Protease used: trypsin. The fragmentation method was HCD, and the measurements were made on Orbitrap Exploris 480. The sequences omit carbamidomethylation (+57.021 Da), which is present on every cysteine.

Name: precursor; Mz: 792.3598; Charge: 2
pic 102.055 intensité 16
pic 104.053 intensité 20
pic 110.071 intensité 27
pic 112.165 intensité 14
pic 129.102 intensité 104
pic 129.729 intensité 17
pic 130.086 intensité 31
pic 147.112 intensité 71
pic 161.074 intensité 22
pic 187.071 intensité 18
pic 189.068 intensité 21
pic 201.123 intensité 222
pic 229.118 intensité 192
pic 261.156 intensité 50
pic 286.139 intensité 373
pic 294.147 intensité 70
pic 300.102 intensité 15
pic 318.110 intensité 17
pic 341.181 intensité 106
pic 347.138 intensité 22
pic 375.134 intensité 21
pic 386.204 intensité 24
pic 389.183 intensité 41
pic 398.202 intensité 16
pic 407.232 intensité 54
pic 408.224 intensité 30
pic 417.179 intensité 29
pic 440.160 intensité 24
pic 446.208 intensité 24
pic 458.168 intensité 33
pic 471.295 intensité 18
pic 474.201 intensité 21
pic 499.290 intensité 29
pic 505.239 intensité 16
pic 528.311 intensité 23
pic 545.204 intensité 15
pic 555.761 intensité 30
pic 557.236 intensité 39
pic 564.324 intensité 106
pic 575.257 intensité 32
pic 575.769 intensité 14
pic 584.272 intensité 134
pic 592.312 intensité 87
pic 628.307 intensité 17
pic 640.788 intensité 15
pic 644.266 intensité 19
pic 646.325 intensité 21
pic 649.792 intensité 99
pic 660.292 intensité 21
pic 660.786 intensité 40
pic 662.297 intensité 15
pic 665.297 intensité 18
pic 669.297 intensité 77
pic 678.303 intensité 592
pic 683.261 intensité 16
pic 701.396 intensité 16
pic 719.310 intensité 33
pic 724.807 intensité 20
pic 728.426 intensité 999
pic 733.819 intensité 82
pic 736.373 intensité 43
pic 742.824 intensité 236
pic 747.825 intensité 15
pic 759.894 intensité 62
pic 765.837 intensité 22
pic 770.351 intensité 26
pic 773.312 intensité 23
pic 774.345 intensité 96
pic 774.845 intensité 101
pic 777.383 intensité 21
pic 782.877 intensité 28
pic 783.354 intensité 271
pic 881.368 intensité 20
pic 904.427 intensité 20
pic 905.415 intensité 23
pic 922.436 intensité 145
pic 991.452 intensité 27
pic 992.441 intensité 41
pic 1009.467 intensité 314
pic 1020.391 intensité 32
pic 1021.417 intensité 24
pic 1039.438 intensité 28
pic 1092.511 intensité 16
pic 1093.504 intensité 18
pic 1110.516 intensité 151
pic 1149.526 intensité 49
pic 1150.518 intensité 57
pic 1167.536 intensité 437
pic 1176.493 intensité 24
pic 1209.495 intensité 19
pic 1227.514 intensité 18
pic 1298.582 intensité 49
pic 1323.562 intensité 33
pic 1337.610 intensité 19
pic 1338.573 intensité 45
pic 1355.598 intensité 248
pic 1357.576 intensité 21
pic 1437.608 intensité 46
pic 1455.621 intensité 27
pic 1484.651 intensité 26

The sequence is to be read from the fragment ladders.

The uncharged mass of the precursor at m/z 792.3598 (2+) is 1582.705 Da.

In the y series, reading runs from the C-terminus and begins at water plus a proton (19.018):
y1 147.112: +128.094 = K
y2 261.156: +114.044 = N
y3 408.224: +147.068 = F
y4 564.324: +156.100 = R
y6 736.373: +172.049 = perhaps D + G (order unknown)
y(n) 922.436: +186.063 = perhaps W, or A + D, or E + G (order unknown)
y(n) 1009.467: +87.031 = S
y(n) 1110.516: +101.049 = T
y(n) 1167.536: +57.020 = G
y(n) 1298.582: +131.046 = M
y(n) 1355.598: +57.016 = G
y(n) 1484.651: +129.053 = E
Last y -> MH+ (whole peptide): 99.06 = V

In the b series, reading runs from the N-terminus and begins at a proton (1.007):
b2 229.118: +228.111 = perhaps D + L/I, or E + V, or M + P (order unknown)
b3 286.139: +57.021 = G
b4 417.179: +131.040 = M
b5 474.201: +57.022 = G
b(n) 1020.391: +546.190 = a gap that this step does not resolve
b(n) 1176.493: +156.102 = R
b(n) 1323.562: +147.069 = F
b(n) 1437.608: +114.046 = N
What remains between the final b ion and the whole peptide (MH+, less water)? 128.09 = K

Result: VEGMGTS[186.063][172.049]RFNK, incomplete where a mass is shown.

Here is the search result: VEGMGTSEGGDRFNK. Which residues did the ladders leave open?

Gap 186.063 -> EG (186.064)
Gap 172.049 -> GD (172.048)
Whole peptide: calculated 1582.705 Da, measured 1582.705.

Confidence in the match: confident
Labelled peaks: y1 = 147.112; y2 = 261.156; y3 = 408.224; y4 = 564.324; y6 = 736.373; y8 = 922.436; y9 = 1009.467; y9(2+) = 505.239; y10 = 1110.516; y10(2+) = 555.761; y11 = 1167.536; y11(2+) = 584.272; y12 = 1298.582; y12(2+) = 649.792; y13 = 1355.598; y13(2+) = 678.303; y14 = 1484.651; y14(2+) = 742.824; b2 = 229.118; b3 = 286.139; b4 = 417.179; b5 = 474.201; b11 = 1020.391; b12 = 1176.493; b13 = 1323.562; b14 = 1437.608; b14(2+) = 719.310; y1-H2O = 129.102; y1-NH3 = 130.086; y8-H2O = 904.427; y8-NH3 = 905.415; y9-H2O = 991.452; y9-NH3 = 992.441; y10-H2O = 1092.511; y11-H2O = 1149.526; y11-NH3 = 1150.518; y12-H2O(2+) = 640.788; y13-NH3 = 1338.573; y13-H2O(2+) = 669.297; y14-H2O(2+) = 733.819; b6-H2O = 557.236; b7-H2O = 644.266; b8-H2O = 773.312; a2 = 201.123; a4 = 389.183; a5 = 446.208; precursor-H2O(2+) = 783.354; internal-GM-CO = 161.074; internal-EG = 187.071; internal-GM = 189.068; internal-EGM-H2O = 300.102; internal-EGM = 318.110; internal-GMGT = 347.138; internal-EGMG = 375.134; imm(E) = 102.055; imm(M) = 104.053